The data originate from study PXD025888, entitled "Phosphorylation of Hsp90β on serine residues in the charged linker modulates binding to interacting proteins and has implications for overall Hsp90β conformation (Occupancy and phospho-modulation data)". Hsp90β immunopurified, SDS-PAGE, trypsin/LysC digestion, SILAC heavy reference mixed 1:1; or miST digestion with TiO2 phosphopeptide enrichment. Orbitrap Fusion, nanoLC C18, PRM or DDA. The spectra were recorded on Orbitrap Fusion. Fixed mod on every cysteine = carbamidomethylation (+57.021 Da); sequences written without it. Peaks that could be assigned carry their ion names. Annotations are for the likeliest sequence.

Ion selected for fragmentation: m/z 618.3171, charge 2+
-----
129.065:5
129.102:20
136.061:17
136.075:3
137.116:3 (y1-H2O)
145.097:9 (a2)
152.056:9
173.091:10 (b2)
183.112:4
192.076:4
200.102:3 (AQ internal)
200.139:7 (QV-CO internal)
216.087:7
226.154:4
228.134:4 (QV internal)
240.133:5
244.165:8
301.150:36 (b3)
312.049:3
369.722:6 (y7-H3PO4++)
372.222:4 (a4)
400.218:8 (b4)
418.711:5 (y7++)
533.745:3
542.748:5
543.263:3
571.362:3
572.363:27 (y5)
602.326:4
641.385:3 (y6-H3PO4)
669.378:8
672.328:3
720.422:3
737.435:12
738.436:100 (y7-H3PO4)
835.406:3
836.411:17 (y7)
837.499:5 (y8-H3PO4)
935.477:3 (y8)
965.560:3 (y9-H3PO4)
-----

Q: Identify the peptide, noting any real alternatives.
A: TAQVPS[+79.9663]PPR[+10.0083]GK[+8.0142]
Posterior probability: 0.99

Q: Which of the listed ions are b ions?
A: b2, b3 and b4.

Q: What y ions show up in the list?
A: y5, y7 and y8.

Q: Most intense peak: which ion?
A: m/z 738.436 represents y7-H3PO4, namely the last 7 residues (PSPPRGK), charge 1+ after loss of phosphoric acid.